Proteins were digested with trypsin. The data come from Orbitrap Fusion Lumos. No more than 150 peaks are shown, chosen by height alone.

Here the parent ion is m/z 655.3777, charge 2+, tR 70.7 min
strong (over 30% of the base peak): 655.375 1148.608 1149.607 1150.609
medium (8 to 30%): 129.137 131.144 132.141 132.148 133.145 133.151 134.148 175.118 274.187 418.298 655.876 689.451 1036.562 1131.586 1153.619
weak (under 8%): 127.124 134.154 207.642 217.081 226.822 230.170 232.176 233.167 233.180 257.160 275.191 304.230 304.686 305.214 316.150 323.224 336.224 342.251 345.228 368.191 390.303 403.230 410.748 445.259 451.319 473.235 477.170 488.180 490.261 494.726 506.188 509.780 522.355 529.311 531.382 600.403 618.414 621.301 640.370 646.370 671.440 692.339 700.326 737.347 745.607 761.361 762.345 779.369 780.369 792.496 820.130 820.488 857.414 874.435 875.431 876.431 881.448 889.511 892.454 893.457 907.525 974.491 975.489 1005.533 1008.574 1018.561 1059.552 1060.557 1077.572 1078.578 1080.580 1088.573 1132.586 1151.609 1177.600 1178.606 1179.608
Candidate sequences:
- (tmtpro)-LISAMSEVR - 0.99
Modifications: a TMTpro tag on the N-terminus
Mass error: +0.9 ppm
Neutral mass: 1308.741 Da
Order not fixed by the main ion series: none
Identified fragments:
tag reporter	127.124
tag reporter	129.137
tag reporter	131.144
tag reporter	132.141
tag reporter	132.148
tag reporter	133.145
tag reporter	133.151
tag reporter	134.148
tag reporter	134.154
y(1)	175.118
y(2)-17	257.160
y(2)	274.187
y(2) iso1	275.191
cleaved tag	305.214
SEV internal	316.150
a(1)	390.303
y(3)	403.230
b(1)	418.298
y(4)-17	473.235
y(4)	490.261
b(2)	531.382
b(3)-18	600.403
b(3)	618.414
y(5)	621.301
precursor-18^2+	646.370
precursor^2+	655.375
precursor^2+ iso1	655.876
b(4)-18	671.440
b(4)	689.451
y(6)	692.339
y(7)-18	761.361
y(7)-17	762.345
y(7)	779.369
y(7) iso1	780.369
a(5)	792.496
b(5)	820.488
y(8)-17	875.431
y(8)-17 iso1	876.431
b(6)-18	889.511
y(8)	892.454
y(8) iso1	893.457
b(6)	907.525
a(7)	1008.574
b(7)-18	1018.561
b(7)	1036.562